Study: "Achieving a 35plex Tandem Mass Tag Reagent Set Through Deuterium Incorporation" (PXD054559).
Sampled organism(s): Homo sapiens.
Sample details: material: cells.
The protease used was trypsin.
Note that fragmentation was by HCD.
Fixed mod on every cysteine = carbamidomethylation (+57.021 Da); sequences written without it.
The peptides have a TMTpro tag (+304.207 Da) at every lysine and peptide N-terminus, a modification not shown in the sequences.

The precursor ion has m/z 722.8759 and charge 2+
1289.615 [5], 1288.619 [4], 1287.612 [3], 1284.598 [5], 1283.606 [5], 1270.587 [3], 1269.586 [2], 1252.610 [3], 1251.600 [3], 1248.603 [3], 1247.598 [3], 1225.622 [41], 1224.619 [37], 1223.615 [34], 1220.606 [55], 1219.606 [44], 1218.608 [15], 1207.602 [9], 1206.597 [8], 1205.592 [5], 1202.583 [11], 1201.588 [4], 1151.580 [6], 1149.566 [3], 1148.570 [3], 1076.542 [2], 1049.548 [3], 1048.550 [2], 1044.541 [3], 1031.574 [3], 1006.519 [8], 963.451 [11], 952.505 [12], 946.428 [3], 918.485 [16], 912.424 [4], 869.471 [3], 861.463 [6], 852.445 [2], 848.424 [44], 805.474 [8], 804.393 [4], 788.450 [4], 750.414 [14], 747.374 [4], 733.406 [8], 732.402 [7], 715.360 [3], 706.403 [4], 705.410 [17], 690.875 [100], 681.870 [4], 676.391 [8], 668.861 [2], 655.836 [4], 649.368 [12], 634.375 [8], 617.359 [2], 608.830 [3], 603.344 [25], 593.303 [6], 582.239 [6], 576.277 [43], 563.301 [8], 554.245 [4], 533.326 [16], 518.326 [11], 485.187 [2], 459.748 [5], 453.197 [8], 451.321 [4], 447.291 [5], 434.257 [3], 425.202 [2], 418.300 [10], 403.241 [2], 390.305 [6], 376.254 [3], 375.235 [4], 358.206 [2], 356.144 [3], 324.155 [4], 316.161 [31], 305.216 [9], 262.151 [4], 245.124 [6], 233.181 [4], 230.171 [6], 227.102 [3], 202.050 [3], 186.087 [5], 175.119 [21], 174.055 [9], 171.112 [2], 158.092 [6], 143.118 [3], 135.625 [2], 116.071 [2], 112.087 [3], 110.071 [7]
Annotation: y1 175.119 | y2 262.151 | y3 375.235 | y4 593.303 | y7 912.424 | b1 418.300 | b2 533.326 | b3 634.375 | b4 705.410 | b5 852.445 | y1-NH3 158.092 | y2-NH3 245.124 | y3-NH3 358.206 | y4-NH3 576.277 | y6-CH4SO 747.374 | y7-CH4SO 848.424 | y8-CH4SO 963.451 | b5-CH4SO 788.450 | b6-CH4SO 1006.519 | b8-H2O 1252.610 | a1 390.305 | prec-CH4SO(2+) 690.875 | immonium R-NH3 112.087 | cleaved tag 305.216
ID: LDTAM[+15.9949]W[+31.9898]LSR (confidence 0.90)
Modified residues: oxidation on M5 and dioxidation on W6
Monoisotopic mass: 1443.7353 Da
Precursor mass error: +1.4 ppm
Intensity explained: 36%
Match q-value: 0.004
Measured neutral mass: 1443.737 Da
Residues whose order the peaks leave open: none